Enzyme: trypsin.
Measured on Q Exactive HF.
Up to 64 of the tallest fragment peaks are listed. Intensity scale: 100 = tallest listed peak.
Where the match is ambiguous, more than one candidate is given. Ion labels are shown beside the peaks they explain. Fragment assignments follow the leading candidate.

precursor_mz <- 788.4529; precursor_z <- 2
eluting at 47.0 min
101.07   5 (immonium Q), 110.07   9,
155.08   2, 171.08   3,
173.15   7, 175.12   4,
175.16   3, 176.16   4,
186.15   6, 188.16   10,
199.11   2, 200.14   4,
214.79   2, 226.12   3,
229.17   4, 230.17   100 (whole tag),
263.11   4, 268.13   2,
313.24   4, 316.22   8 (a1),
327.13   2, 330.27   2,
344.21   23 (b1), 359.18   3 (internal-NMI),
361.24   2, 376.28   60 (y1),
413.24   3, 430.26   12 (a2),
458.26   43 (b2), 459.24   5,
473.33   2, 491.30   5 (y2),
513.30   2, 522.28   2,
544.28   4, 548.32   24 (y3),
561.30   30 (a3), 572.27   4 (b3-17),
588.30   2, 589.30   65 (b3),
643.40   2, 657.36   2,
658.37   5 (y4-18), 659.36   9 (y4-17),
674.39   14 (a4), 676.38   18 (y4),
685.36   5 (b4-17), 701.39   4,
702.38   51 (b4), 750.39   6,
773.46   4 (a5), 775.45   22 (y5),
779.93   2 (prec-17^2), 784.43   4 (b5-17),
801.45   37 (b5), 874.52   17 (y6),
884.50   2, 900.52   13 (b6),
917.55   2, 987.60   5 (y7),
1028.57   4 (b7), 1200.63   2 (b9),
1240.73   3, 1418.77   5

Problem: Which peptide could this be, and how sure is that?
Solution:
- [+229.1629]-NNMIVVQGDK[+229.1629] | firm, 99%